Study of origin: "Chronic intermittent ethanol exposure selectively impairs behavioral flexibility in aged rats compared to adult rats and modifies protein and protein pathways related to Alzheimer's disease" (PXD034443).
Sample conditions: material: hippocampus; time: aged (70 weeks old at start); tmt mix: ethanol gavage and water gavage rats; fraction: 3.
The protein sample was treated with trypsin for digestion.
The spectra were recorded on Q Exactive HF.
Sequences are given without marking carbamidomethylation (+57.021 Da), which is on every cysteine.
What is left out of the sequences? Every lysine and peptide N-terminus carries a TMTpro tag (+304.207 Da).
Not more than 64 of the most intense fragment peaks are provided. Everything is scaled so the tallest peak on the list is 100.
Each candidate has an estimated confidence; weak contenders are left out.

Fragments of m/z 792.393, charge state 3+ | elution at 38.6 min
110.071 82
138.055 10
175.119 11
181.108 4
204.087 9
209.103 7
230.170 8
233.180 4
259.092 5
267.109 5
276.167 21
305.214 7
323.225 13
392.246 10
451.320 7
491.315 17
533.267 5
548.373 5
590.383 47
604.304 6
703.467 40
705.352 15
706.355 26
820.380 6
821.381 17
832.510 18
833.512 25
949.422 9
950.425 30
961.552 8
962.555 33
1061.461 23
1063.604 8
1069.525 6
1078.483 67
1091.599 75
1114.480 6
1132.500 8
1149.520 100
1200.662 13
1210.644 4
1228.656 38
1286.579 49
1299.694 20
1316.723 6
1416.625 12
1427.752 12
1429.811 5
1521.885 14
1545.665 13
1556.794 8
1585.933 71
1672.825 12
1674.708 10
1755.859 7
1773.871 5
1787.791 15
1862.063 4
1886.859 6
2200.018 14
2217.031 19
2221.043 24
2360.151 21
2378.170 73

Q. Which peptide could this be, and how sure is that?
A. SVVLEEEHAQEDTAQETR
Chance of being right: 99%

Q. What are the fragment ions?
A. 175.119 y1 | 276.167 y2 | 533.267 y4 | 604.304 y5 | 705.352 y6 | 820.380 y7 | 949.422 y8 | 392.246 b1 | 491.315 b2 | 590.383 b3 | 703.467 b4 | 832.510 b5 | 961.552 b6 | 110.071 immonium H | 305.214 intact tag

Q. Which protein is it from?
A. Ankyrin repeat and sterile alpha motif domain-containing protein 1B (Anks1b, P0C6S7), residues 291 to 308.